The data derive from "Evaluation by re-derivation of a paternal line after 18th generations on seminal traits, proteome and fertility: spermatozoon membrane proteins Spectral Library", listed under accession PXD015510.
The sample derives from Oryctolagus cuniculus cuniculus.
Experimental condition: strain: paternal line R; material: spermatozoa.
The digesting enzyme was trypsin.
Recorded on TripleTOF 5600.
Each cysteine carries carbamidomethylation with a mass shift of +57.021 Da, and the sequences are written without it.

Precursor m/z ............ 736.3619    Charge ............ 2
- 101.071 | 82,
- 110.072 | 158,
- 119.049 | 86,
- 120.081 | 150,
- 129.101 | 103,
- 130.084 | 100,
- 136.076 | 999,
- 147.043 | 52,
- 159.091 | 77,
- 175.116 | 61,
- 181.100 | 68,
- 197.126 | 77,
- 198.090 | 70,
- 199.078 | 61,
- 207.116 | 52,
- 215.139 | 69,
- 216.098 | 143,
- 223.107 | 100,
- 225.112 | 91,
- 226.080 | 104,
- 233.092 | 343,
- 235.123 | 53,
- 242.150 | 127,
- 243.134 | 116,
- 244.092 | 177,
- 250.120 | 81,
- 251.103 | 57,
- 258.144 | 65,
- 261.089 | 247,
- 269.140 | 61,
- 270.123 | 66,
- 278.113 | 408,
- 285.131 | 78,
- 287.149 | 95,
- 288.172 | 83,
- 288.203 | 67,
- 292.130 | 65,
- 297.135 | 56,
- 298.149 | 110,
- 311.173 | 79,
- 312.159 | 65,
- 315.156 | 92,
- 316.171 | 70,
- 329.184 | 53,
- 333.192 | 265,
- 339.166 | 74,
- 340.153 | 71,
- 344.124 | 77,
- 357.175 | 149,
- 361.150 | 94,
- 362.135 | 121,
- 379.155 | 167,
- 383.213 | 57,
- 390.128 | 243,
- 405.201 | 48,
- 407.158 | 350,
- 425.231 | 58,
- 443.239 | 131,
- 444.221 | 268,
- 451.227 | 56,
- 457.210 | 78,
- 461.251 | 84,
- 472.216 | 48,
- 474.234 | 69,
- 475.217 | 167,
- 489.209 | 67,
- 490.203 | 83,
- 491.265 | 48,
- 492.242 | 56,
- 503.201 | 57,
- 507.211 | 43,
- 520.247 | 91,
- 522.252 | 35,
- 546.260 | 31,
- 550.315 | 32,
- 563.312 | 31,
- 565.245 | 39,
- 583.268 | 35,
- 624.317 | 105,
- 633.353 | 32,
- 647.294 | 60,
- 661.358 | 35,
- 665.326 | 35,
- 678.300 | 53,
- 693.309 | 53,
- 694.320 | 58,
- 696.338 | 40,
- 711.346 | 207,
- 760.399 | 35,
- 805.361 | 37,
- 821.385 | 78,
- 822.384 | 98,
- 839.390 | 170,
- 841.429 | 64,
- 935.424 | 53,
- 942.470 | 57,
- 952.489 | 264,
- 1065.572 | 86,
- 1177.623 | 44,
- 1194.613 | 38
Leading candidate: YNELLQSYQWK
Reliability: confident
Also possible: -
PTMs: none
Formula: C69H98N16O20
Precursor mass error: -3.5 ppm
Intensity explained: 58%
Backbone bonds with an ion: 7 of 10
From protein: Clusterin (CLU, Q9XSC5)
Position in protein: 339-349
Observed mass: 1470.709 Da
Annotation: 136.076 = imm(Y) | 278.113 = b2 | 407.158 = b3 | 233.092 = int SY-H2O | 444.221 = y3-NH3 | 333.192 = y2 | 952.489 = y7 | 261.089 = b2-NH3 | 390.128 = b3-NH3 | 711.346 = y5 | 244.092 = int NE | 357.175 = int NEL | 216.098 = int QS | 443.239 = y3-H2O | 242.150 = int LQ | 243.134 = int EL | 624.317 = y4 | 226.080 = int NE-H2O | 129.101 = y1-H2O | 223.107 = int SY-CO | 130.084 = y1-NH3 | 822.384 = y6-NH3 | 1065.572 = y8 | 461.251 = y3 | 101.071 = imm(Q) | 250.120 = a2 | 311.173 = int LQS-H2O | 159.091 = imm(W) | 339.166 = int NEL-H2O | 215.139 = int EL-CO | 292.130 = int YQ | 694.320 = y5-NH3 | 251.103 = int SY | 492.242 = int LQSY | 329.184 = int LQS | 1194.613 = y9